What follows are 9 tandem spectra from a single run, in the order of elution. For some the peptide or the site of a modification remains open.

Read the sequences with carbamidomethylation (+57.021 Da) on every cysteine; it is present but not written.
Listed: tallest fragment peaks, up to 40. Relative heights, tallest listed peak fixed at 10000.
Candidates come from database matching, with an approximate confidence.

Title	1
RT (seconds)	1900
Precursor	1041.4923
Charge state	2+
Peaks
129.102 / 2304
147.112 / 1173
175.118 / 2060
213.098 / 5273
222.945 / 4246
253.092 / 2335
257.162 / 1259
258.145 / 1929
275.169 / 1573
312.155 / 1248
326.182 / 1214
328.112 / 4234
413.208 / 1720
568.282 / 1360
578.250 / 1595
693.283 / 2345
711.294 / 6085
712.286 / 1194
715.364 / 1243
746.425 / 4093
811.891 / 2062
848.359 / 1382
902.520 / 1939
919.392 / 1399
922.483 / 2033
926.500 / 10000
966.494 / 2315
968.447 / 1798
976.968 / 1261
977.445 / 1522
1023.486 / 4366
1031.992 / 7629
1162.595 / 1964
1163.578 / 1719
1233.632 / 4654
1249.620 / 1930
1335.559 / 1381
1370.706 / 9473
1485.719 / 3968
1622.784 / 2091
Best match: EESIHDHAMERPAFGVQK selected as M+1 (confident)
Precursor neutral mass: 2080.970 Da (M+1 peak)
Marked peaks: 129.102 = y1-H2O, 147.112 = y1, 253.092 = internal-HD, 257.162 = y2-H2O, 258.145 = y2-NH3, 275.169 = y2, 328.112 = b3-H2O, 578.250 = b5-H2O, 693.283 = b6-H2O, 711.294 = b6, 746.425 = y7, 811.891 = y14²⁺, 848.359 = b7, 902.520 = y8, 919.392 = b8, 1031.992 = parent-H2O²⁺, 1162.595 = y10, 1233.632 = y11, 1335.559 = b11, 1370.706 = y12, 1485.719 = y13, 1622.784 = y14

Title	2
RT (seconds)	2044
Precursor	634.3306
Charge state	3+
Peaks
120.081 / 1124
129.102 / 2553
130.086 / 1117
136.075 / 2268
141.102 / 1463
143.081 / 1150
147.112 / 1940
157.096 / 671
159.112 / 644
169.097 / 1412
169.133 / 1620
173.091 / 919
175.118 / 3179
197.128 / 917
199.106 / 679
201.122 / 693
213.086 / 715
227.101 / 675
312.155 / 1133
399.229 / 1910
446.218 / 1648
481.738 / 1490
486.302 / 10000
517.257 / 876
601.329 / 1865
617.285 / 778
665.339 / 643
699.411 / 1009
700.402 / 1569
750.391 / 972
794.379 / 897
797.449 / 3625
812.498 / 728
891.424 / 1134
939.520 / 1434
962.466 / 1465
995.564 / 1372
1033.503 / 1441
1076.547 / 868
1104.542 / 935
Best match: APEQRPAPN[Deamidated]AAPVDPTLR (confident)
Precursor neutral mass: 1899.970 Da
Marked peaks: 141.102 = a2, 143.081 = internal-AA, 169.097 = b2, 169.133 = internal-PV-CO, 175.118 = y1, 197.128 = internal-PV, 199.106 = internal-PT, 213.086 = internal-PN[Deamidated], 227.101 = internal-PE, 312.155 = internal-PVD, 399.229 = y7²⁺, 481.738 = b9²⁺, 486.302 = y4, 517.257 = b10²⁺, 601.329 = y5, 700.402 = y6, 750.391 = b7, 797.449 = y7, 939.520 = y9, 962.466 = b9, 1033.503 = b10, 1076.547 = a11, 1104.542 = b11

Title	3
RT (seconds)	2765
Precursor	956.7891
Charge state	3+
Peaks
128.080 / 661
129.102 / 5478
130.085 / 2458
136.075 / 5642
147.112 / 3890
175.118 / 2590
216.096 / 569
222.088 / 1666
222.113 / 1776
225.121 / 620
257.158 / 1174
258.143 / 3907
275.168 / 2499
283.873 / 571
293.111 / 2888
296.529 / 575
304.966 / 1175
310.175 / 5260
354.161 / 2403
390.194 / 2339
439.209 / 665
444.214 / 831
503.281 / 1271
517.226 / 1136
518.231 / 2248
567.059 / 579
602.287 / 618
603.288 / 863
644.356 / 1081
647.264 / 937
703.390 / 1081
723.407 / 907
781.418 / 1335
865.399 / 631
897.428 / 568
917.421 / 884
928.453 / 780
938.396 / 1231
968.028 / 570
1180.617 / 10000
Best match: KTDSLVHN[Deamidated]GNEHSDDTVSNISLIDQK selected as M+1 (tentative) or KTDSLVHNGNEHSDDTVSN[Deamidated]ISLIDQK selected as M+1 (doubtful) or KTDSLVHNGN[Deamidated]EHSDDTVSNISLIDQK selected as M+1 (doubtful)
Precursor neutral mass: 2867.345 Da (M+1 peak)
Marked peaks (first sequence): 129.102 = y1-H2O, 130.085 = y1-NH3, 147.112 = y1, 257.158 = y2-H2O, 258.143 = y2-NH3, 275.168 = y2, 390.194 = y3, 503.281 = y4, 644.356 = b6, 703.390 = y6, 781.418 = b7

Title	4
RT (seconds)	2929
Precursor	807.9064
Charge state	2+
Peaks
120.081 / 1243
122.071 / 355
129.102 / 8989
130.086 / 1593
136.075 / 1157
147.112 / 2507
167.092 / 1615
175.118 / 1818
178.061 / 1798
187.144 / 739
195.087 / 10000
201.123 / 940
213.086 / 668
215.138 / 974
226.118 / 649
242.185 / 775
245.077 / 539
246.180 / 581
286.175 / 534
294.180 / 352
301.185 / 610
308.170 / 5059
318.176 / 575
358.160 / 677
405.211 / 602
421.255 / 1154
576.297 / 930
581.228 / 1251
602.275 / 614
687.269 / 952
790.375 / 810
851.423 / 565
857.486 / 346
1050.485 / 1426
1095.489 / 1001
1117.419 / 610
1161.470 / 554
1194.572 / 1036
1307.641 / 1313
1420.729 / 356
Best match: GHILVDEFQNTN[Deamidated]VK (tentative) or GHILVDEFQN[Deamidated]TNVK (tentative)
The peaks do not settle the modification site.
Precursor neutral mass: 1613.798 Da
Marked peaks (first sequence): 120.081 = immonium F, 129.102 = y1-H2O, 130.086 = y1-NH3, 147.112 = y1, 167.092 = a2, 195.087 = b2, 245.077 = internal-DE, 246.180 = y2, 308.170 = b3, 421.255 = b4, 576.297 = y5, 851.423 = y7, 1095.489 = y9, 1307.641 = y11, 1420.729 = y12

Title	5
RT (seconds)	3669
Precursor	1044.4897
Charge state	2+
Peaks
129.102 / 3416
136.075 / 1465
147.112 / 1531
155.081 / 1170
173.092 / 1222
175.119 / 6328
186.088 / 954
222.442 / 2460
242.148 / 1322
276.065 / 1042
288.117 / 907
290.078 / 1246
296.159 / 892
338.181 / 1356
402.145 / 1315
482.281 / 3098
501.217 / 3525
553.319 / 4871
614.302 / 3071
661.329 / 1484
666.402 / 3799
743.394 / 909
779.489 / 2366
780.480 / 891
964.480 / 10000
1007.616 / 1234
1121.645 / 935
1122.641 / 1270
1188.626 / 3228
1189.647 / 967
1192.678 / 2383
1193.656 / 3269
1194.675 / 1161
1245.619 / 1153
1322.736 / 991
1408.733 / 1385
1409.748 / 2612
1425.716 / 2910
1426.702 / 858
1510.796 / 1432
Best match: TADCETSEADN[Deamidated]ILLAGHLR selected as M+1 (leaning) or TADCETSEADNILLAGHLR selected as M+2 (doubtful)
Either deamidation, or the instrument picked a heavier isotope.
Precursor neutral mass: 2086.965 Da (M+1 peak)
Marked peaks (first sequence): 155.081 = b2-H2O, 173.092 = b2, 175.119 = y1, 242.148 = internal-LAG, 288.117 = b3, 482.281 = y4, 553.319 = y5, 666.402 = y6, 779.489 = y7, 1007.616 = y9, 1122.641 = y10, 1193.656 = y11, 1409.748 = y13, 1510.796 = y14

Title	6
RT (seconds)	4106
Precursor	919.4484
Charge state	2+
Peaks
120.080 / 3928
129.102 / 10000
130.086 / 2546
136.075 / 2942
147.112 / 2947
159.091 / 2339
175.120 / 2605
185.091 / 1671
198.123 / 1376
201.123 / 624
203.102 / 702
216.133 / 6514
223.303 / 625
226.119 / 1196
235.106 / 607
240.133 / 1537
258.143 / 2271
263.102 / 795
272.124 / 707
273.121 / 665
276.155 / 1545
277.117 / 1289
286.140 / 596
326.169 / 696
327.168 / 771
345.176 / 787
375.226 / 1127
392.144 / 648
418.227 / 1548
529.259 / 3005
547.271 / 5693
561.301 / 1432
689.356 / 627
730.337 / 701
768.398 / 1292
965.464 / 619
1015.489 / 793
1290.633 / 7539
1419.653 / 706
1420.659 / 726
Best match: TTSKEPLDFEQWVEK selected as M+1 (confident)
Precursor neutral mass: 1836.882 Da (M+1 peak)
Marked peaks: 120.080 = immonium F, 129.102 = y1-H2O, 130.086 = y1-NH3, 147.112 = y1, 159.091 = immonium W, 185.091 = b2-H2O, 198.123 = internal-SK-H2O, 203.102 = b2, 216.133 = internal-SK, 235.106 = internal-DF-CO, 258.143 = y2-H2O, 263.102 = internal-DF, 272.124 = b3-H2O, 276.155 = y2, 277.117 = internal-FE, 326.169 = internal-PLD, 345.176 = internal-SKE, 375.226 = y3, 392.144 = internal-DFE, 418.227 = b4, 529.259 = b5-H2O, 547.271 = b5, 561.301 = y4, 689.356 = y5, 730.337 = internal-PLDFEQ, 965.464 = y7, 1290.633 = y10, 1419.653 = y11, 1420.659 = y11+i

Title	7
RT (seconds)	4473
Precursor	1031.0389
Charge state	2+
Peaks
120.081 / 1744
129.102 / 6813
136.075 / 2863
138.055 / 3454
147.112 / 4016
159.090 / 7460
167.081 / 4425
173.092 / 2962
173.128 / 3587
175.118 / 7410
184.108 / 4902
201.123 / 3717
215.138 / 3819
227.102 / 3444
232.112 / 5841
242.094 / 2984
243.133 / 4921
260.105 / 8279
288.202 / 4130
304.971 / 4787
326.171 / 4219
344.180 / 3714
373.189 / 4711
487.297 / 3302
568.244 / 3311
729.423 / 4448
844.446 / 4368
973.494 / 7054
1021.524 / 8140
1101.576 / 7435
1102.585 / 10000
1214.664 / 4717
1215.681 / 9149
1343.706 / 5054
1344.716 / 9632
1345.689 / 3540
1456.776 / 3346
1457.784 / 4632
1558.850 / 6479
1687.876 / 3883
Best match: QMLETLELKEDEIAQLR selected as M+2 (confident)
Precursor neutral mass: 2060.063 Da (M+2 peak)
Marked peaks: 175.118 = y1, 215.138 = internal-TL, 232.112 = a2, 242.094 = b2-H2O, 243.133 = internal-LE, 260.105 = b2, 288.202 = y2, 326.171 = internal-LET-H2O, 344.180 = internal-LET, 373.189 = b3, 487.297 = y4, 729.423 = y6, 844.446 = y7, 973.494 = y8, 1021.524 = parent-NH3²⁺, 1101.576 = y9, 1102.585 = y9+i, 1214.664 = y10, 1343.706 = y11, 1344.716 = y11+i, 1456.776 = y12, 1457.784 = y12+i

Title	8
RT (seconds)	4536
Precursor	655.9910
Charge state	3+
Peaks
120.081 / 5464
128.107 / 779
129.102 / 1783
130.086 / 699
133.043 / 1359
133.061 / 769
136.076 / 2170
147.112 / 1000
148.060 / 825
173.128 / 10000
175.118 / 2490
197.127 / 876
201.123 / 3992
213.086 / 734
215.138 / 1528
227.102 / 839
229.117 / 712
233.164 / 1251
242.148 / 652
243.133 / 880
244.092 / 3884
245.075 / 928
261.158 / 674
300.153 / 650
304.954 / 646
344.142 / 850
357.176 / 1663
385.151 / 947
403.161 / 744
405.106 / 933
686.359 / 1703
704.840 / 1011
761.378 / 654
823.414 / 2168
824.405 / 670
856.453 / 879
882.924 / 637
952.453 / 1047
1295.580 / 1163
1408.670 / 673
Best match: TVDQLIN[Deamidated]DLEHSSSIHR selected as M+1 (leaning)
Precursor neutral mass: 1964.951 Da (M+1 peak)
Marked peaks: 173.128 = a2, 175.118 = y1, 201.123 = b2, 215.138 = internal-LE-CO, 229.117 = internal-IN[Deamidated], 242.148 = internal-QL, 243.133 = internal-LE, 244.092 = internal-DQ, 344.142 = internal-IN[Deamidated]D, 357.176 = internal-DQL, 686.359 = y6, 704.840 = y12²⁺, 761.378 = y13²⁺, 823.414 = y7, 882.924 = y15²⁺, 952.453 = y8, 1295.580 = y11, 1408.670 = y12

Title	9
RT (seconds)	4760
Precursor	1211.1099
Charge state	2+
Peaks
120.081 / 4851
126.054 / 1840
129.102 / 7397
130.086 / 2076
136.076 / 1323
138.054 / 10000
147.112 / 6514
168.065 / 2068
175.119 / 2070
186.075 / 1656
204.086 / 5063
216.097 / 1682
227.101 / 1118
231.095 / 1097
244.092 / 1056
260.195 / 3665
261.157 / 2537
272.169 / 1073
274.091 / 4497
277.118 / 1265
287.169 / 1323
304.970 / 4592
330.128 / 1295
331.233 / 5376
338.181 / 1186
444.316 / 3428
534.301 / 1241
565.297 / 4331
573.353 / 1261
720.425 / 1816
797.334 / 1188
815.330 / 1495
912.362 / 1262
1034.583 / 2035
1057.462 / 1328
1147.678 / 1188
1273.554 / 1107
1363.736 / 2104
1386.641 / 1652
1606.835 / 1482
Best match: EAEEENLNKSEISQVFEIALK selected as M+1 (confident)
Precursor neutral mass: 2420.205 Da (M+1 peak)
Marked peaks: 120.081 = immonium F, 129.102 = y1-H2O, 130.086 = y1-NH3, 147.112 = y1, 216.097 = internal-SQ, 244.092 = internal-EN, 260.195 = y2, 277.118 = internal-FE, 330.128 = b3, 331.233 = y3, 444.316 = y4, 573.353 = y5, 720.425 = y6, 797.334 = b7-H2O, 815.330 = b7, 912.362 = b8-NH3, 1034.583 = y9, 1057.462 = b9, 1147.678 = y10, 1273.554 = b11, 1363.736 = y12, 1386.641 = b12

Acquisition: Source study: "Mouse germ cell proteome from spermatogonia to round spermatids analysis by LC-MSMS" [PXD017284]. Organism: Mus musculus. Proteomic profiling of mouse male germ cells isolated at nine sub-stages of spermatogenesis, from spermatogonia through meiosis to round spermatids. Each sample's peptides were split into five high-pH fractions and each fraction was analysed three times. Lysis in urea/thiourea/SDS buffer, DTT reduction, IAM alkylation, trypsin digestion; high-pH reversed-phase fractionation into five fractions; Ultimate 3000 nanoLC with Q Exactive HF data-dependent MS/MS. Recorded for this sample: material: male germ cells; fraction: fraction 1. Enzyme used for proteolysis: trypsin. The mass spectrometer used was Q Exactive HF, with HCD as the fragmentation method.